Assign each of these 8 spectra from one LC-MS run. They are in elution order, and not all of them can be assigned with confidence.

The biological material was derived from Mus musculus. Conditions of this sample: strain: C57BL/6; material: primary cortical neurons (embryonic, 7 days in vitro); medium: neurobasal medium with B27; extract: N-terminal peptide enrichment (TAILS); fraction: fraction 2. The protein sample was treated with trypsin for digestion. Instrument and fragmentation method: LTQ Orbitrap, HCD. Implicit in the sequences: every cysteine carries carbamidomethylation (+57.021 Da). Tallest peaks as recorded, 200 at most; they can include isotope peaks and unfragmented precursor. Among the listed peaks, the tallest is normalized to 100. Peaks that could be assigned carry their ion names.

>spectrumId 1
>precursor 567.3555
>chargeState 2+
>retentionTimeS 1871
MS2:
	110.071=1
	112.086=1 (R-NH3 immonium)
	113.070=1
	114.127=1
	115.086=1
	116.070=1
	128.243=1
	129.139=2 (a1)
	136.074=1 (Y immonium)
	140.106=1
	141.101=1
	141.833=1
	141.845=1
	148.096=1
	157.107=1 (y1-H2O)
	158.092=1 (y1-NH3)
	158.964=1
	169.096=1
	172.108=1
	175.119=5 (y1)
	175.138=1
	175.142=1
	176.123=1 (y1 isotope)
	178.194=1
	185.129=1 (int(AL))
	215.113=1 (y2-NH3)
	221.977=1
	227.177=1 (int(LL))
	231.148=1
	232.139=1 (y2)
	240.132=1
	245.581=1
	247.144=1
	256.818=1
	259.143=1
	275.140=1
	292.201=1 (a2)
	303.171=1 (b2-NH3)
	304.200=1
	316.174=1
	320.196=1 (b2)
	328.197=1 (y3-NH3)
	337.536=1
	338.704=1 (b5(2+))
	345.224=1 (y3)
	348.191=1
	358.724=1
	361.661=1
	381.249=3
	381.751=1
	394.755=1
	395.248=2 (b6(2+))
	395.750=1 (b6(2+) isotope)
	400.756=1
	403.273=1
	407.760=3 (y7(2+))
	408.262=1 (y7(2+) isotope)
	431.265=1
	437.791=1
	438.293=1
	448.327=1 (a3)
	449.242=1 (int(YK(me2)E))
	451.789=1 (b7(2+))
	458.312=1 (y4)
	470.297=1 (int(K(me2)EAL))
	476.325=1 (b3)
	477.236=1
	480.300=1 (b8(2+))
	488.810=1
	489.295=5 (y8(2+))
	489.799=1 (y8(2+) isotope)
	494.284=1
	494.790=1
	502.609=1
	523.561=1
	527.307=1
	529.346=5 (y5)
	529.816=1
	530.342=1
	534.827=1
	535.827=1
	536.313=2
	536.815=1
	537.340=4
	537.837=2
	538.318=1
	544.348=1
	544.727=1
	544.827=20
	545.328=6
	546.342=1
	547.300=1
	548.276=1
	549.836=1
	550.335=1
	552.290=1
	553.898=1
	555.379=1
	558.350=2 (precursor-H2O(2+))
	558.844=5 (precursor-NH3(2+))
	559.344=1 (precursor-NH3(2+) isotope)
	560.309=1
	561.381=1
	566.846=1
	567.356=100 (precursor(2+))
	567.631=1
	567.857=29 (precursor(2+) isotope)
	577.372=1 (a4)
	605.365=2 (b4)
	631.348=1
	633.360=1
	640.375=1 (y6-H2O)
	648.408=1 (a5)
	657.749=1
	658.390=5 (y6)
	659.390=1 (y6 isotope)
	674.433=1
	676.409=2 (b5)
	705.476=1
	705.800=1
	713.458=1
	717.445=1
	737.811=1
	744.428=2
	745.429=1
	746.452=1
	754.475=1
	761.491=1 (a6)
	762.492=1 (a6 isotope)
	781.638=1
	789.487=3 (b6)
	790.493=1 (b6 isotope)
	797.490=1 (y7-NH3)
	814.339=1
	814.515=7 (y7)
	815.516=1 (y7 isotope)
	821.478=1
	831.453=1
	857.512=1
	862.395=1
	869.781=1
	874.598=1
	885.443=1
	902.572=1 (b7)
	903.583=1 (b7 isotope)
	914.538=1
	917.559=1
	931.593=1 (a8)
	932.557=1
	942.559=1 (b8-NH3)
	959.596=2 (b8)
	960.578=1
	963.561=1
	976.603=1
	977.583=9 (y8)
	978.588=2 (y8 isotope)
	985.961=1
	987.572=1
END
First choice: (me2)-KYK(me2)EALLGR
Chance of being right: 0.75
Other possibilities: K(me2)YK(me2)EALLGR (0.15)

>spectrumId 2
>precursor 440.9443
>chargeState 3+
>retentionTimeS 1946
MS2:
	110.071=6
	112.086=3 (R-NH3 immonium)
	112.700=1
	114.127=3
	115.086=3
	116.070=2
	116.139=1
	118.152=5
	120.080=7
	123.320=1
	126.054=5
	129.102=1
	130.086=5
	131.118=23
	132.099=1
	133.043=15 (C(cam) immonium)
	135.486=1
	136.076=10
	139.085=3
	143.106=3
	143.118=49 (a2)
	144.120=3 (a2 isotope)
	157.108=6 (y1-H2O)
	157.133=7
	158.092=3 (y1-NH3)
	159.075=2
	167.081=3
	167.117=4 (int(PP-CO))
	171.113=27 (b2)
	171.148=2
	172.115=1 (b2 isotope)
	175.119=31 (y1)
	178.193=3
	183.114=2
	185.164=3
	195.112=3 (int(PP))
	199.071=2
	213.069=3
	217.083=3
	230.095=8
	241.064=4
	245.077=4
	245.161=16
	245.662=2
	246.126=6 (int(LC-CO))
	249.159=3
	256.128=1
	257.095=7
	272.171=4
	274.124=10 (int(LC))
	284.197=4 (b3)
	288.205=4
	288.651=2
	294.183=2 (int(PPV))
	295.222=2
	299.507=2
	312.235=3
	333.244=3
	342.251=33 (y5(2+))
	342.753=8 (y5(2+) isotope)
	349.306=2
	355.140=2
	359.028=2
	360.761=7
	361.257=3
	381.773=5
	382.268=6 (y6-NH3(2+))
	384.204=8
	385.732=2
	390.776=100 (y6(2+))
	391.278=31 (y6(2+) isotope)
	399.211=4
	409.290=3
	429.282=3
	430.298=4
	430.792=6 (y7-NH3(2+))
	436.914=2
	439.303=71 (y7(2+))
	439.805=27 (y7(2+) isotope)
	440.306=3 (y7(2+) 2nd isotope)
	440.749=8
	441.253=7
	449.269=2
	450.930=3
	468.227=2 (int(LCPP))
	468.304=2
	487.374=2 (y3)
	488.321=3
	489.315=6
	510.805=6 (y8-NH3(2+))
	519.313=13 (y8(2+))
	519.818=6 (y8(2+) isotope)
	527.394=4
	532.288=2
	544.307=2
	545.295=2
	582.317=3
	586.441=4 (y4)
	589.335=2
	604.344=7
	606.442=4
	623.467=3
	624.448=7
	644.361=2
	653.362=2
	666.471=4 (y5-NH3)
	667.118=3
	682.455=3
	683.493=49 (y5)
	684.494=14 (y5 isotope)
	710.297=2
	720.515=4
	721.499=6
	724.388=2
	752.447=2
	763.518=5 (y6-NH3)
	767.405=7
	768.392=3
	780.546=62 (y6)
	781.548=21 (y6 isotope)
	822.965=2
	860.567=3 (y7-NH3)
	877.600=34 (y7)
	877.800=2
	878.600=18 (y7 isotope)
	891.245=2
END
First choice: AVLCPPPVK(me2)K(me2)R
Chance of being right: 0.90
Modified residues: dimethylation on K9 and dimethylation on K10; Explained intensity: 67%

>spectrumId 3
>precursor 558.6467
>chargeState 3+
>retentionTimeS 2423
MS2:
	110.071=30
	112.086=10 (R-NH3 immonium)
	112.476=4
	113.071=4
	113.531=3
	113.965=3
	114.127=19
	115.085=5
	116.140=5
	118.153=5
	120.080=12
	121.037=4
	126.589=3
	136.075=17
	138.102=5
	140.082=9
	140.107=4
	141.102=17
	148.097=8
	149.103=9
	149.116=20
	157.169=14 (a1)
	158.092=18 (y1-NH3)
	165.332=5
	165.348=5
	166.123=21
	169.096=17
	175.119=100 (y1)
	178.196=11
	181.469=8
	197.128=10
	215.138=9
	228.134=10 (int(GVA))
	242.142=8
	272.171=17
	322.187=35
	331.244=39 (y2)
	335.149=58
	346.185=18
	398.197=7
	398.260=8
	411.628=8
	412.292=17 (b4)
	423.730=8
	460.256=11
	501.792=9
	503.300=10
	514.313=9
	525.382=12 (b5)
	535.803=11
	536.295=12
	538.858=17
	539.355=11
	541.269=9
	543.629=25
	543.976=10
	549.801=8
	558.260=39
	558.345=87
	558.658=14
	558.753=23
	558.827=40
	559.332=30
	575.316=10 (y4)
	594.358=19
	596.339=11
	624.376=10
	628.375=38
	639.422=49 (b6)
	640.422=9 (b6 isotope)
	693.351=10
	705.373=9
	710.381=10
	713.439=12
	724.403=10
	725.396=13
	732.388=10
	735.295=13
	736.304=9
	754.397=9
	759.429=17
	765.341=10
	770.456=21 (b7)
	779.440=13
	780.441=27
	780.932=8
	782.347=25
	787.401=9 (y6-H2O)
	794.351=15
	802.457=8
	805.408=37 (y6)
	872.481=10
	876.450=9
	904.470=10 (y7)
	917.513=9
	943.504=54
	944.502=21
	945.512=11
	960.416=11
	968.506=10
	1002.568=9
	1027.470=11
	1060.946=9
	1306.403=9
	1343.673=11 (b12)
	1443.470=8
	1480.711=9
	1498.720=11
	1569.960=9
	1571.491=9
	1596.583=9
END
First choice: (me2)-K(me2)GVAINMVTEEDK(me2)R
Chance of being right: 0.90
Modified residues: dimethylation on the N-terminus, dimethylation on K1 and dimethylation on K13; Explained intensity: 22%

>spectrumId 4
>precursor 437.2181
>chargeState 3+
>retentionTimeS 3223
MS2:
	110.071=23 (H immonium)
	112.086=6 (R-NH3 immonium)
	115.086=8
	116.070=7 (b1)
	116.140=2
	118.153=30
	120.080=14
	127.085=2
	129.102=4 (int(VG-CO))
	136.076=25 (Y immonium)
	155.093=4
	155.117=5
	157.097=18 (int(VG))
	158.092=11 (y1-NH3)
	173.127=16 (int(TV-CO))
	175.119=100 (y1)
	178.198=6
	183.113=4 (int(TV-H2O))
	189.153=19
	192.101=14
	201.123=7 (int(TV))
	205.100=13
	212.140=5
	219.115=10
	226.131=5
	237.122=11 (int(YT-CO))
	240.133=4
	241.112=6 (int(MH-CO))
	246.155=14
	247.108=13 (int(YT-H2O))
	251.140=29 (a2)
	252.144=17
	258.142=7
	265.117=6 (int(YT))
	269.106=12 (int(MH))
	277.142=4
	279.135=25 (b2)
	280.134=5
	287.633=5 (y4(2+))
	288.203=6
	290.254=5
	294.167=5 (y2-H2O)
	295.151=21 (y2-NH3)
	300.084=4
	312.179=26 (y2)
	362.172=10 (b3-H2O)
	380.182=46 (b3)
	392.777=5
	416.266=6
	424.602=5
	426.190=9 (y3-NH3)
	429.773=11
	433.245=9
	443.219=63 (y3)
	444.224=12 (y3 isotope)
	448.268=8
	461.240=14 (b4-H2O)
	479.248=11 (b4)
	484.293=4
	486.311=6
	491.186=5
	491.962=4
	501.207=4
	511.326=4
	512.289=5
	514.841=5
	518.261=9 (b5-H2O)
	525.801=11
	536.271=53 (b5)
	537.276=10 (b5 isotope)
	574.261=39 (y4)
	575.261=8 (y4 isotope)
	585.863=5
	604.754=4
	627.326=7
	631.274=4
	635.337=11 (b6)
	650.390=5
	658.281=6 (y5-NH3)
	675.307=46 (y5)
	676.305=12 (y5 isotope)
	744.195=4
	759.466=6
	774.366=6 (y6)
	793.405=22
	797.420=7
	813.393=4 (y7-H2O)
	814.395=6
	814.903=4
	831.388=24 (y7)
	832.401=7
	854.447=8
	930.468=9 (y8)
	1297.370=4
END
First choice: (me2)-SYTVGVTMMHR
Chance of being right: 0.90
Modified residues: dimethylation on the N-terminus; Explained intensity: 67%

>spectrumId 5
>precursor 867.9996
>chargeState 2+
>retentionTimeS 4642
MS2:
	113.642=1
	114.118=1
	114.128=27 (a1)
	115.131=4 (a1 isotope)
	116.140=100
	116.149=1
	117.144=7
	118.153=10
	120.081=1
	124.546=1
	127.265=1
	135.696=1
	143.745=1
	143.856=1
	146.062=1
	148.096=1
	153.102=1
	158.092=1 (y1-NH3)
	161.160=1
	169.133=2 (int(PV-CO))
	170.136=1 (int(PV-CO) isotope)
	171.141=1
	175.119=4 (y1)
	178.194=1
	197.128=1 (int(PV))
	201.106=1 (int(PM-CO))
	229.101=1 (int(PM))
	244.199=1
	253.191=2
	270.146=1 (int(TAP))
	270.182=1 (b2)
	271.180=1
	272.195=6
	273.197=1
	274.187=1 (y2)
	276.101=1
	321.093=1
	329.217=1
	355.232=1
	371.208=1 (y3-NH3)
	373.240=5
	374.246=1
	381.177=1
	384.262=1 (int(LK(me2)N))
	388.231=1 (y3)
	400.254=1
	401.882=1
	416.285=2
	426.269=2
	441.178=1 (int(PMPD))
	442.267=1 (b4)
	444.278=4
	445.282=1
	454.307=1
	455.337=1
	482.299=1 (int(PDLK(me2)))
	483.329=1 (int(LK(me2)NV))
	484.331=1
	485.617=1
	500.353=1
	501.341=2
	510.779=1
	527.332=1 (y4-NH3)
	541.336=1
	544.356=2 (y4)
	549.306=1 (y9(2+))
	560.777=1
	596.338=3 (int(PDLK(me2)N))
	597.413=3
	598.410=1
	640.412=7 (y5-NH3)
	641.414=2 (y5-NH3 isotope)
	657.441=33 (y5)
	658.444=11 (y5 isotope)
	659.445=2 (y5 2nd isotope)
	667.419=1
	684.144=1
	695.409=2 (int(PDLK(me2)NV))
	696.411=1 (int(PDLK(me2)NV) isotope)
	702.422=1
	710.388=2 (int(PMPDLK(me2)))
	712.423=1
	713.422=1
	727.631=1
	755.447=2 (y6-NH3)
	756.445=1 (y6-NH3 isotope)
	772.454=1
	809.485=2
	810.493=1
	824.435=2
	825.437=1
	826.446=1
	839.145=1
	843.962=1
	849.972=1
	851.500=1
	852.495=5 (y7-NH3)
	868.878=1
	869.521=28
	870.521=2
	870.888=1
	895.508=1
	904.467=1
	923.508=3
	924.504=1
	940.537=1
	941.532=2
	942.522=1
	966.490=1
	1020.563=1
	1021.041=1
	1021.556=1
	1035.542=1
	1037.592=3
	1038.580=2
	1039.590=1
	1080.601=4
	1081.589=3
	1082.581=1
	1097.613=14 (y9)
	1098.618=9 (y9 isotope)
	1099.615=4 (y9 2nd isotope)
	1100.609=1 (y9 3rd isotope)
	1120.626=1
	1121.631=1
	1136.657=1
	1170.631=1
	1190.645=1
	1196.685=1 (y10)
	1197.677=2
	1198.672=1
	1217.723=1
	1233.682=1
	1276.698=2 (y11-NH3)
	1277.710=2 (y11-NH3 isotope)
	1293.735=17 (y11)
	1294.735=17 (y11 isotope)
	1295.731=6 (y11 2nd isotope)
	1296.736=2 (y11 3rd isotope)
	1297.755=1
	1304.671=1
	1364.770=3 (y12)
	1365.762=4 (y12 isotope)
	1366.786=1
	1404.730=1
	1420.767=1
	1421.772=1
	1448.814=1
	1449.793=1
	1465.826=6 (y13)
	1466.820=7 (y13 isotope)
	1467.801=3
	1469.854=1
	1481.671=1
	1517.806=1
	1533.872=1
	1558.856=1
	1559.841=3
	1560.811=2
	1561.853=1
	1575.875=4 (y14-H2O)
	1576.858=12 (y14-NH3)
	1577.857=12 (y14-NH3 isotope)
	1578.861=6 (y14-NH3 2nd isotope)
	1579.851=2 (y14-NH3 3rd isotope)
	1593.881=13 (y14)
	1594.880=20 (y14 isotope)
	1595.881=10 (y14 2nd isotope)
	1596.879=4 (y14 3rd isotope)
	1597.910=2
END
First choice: (me2)-LQTAPVPMPDLK(me2)NVR
Chance of being right: 0.90
Modified residues: dimethylation on the N-terminus and dimethylation on K12; Explained intensity: 53%

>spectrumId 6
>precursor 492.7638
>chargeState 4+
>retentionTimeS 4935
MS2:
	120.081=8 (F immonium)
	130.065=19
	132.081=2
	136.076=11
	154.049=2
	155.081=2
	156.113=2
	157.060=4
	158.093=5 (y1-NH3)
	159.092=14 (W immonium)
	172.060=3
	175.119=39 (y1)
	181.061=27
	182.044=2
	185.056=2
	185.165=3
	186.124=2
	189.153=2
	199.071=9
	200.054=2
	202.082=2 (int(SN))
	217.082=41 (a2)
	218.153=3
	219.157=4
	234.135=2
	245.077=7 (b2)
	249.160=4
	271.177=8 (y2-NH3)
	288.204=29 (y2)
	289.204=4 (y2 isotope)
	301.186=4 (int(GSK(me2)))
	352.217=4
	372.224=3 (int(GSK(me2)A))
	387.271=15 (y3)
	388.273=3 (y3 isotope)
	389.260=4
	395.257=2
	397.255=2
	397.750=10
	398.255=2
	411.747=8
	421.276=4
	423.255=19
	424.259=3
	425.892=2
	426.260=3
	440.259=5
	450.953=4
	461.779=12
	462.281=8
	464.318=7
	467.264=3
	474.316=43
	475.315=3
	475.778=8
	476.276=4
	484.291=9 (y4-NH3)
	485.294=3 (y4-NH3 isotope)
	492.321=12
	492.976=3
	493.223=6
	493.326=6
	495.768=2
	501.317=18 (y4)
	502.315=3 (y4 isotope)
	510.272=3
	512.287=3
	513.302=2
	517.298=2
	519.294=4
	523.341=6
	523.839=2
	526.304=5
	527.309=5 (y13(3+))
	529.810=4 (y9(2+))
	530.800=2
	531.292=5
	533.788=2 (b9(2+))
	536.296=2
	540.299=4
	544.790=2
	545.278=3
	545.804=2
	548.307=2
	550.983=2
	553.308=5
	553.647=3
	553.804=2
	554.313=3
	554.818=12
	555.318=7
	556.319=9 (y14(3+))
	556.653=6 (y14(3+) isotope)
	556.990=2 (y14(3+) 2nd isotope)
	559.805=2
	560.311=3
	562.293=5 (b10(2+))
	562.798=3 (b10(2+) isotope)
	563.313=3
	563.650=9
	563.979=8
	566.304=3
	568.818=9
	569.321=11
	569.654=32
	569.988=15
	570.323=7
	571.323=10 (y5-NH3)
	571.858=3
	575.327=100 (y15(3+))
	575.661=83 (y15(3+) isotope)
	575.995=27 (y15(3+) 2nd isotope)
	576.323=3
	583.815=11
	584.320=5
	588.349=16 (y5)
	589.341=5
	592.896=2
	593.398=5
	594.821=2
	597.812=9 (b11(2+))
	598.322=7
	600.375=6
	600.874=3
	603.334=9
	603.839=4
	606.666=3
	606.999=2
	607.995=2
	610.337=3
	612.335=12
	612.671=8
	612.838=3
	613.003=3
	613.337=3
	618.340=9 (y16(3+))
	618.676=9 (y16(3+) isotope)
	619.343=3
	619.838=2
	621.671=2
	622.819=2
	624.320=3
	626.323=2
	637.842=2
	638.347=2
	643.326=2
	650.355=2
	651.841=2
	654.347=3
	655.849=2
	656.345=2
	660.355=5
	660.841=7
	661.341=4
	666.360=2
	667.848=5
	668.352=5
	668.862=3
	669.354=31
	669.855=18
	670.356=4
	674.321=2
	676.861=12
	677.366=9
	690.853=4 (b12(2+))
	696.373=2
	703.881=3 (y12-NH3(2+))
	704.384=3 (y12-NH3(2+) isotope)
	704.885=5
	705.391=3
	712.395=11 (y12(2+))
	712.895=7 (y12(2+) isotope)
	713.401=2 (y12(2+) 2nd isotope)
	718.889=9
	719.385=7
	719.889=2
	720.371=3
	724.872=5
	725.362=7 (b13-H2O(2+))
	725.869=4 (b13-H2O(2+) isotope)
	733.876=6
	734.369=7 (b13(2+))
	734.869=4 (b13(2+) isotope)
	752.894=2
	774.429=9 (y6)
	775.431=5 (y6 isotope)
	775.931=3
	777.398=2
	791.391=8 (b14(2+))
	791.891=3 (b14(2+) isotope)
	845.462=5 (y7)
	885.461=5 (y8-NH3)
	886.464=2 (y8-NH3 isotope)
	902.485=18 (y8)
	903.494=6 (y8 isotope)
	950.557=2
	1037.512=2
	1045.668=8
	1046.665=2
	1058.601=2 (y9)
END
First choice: DEGSK(me2)AFFK(me2)GAWSNVLR
Chance of being right: 0.85
Modified residues: dimethylation on K5 and dimethylation on K9; Explained intensity: 44%

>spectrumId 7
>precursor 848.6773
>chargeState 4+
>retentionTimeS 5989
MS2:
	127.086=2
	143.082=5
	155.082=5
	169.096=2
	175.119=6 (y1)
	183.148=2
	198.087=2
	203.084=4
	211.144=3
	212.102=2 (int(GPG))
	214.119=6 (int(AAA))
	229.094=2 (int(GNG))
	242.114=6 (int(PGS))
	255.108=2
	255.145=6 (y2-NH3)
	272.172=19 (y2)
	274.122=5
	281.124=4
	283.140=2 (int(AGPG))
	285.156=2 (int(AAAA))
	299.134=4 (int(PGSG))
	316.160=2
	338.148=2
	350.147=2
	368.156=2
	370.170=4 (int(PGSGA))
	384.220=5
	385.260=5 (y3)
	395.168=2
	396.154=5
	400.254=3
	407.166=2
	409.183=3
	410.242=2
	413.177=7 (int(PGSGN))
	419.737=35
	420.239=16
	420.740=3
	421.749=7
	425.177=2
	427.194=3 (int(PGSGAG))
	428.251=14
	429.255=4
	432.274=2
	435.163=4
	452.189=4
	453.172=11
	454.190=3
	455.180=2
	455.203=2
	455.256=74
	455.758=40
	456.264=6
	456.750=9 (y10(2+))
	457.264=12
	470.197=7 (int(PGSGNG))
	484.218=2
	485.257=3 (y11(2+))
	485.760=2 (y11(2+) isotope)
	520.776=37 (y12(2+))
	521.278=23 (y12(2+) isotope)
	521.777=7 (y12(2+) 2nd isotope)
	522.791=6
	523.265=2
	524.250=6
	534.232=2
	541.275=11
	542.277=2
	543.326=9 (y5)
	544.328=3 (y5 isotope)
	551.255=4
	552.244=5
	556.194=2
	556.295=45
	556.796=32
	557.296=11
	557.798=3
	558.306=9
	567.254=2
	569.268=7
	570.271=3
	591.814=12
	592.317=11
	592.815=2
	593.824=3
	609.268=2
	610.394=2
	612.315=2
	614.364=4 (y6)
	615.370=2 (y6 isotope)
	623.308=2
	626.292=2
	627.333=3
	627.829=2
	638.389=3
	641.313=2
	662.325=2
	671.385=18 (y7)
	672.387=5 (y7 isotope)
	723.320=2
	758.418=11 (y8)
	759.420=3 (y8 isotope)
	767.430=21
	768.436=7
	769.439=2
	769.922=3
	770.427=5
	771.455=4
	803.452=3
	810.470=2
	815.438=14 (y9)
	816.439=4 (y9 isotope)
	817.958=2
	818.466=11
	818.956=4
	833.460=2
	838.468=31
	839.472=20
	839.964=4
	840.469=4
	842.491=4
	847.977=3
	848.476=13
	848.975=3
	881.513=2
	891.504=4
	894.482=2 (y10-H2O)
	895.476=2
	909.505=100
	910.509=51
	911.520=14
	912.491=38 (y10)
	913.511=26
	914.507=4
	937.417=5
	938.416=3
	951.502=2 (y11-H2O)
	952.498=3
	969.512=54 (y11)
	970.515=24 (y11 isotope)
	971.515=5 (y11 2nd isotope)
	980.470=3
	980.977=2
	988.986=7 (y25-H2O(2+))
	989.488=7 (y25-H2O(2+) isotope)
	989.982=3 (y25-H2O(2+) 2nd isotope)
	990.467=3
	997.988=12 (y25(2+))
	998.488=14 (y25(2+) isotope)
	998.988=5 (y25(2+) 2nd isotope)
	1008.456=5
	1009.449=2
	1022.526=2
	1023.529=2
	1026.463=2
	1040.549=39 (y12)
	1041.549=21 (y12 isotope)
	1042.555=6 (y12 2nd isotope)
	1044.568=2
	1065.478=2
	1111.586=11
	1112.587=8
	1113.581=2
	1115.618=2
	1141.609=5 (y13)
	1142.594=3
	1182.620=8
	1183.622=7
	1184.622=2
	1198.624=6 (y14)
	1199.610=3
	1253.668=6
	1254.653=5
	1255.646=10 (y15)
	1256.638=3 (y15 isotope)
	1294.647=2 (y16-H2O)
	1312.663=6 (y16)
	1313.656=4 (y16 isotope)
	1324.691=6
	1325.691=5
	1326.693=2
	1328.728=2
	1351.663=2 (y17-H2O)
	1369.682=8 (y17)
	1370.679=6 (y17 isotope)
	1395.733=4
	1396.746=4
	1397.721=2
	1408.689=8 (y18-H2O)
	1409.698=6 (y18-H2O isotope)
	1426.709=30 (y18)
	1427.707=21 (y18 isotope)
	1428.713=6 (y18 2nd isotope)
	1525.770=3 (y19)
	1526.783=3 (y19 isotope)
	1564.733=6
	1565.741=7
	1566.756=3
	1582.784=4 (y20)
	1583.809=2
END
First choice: (me2)-AASK(me2)PIEAAM(ox)AAAAAPGSGNGVGGGGGTAGPGSGAGTLPR
Chance of being right: 0.90
Modified residues: dimethylation on the N-terminus, dimethylation on K4 and oxidation on M10; Explained intensity: 38%

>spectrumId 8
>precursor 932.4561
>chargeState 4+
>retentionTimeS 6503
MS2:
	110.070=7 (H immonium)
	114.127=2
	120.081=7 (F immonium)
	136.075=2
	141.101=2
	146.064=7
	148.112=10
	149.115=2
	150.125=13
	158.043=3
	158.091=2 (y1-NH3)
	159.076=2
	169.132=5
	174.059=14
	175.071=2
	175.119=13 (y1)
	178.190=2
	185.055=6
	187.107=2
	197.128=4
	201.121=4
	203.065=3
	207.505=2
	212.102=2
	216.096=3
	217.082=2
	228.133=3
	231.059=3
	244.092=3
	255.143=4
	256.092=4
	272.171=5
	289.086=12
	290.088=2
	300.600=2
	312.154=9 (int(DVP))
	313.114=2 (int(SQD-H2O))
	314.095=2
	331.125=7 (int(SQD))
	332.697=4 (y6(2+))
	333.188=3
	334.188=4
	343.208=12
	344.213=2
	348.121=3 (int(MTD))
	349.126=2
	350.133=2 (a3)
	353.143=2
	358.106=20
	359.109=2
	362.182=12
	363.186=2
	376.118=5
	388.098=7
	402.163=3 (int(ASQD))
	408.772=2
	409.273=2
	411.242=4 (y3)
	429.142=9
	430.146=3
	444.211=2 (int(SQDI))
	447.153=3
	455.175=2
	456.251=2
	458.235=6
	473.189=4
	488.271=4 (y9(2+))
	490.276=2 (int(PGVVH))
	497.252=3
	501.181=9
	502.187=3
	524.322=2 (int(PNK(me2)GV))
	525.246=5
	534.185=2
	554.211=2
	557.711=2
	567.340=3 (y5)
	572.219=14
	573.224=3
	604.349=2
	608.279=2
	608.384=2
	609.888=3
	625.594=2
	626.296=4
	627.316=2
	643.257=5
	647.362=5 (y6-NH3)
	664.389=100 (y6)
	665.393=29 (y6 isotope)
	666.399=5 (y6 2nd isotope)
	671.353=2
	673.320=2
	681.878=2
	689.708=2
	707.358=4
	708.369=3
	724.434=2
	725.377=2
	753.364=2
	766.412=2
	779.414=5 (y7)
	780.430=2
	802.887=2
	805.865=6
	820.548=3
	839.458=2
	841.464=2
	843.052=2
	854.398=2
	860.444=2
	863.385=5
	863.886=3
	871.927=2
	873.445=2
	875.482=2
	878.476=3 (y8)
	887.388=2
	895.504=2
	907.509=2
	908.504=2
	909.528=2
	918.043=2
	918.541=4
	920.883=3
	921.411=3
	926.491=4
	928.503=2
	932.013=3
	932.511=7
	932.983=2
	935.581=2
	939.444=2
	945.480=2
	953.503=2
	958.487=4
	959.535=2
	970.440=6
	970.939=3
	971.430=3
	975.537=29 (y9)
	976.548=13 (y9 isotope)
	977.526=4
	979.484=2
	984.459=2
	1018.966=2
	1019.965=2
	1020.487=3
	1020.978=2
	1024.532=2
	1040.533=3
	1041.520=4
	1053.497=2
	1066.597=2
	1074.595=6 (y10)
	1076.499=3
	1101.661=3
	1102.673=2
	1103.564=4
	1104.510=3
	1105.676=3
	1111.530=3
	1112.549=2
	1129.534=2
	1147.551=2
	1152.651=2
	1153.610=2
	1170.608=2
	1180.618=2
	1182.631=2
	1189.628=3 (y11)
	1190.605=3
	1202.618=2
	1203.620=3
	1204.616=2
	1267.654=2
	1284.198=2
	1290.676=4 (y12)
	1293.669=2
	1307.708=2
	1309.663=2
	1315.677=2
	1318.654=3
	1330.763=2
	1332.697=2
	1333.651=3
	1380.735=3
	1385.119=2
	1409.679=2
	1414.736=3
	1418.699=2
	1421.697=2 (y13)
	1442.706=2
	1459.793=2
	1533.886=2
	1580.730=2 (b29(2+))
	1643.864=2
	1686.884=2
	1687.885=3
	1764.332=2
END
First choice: (me2)-M(ox)DSASQDINLNSPNK(me2)GVLSDFMTDVPVDPGVVHR
Chance of being right: 0.30
Other possibilities: (me2)-MDSASQDINLNSPNK(me2)GVLSDFM(ox)TDVPVDPGVVHR (0.10)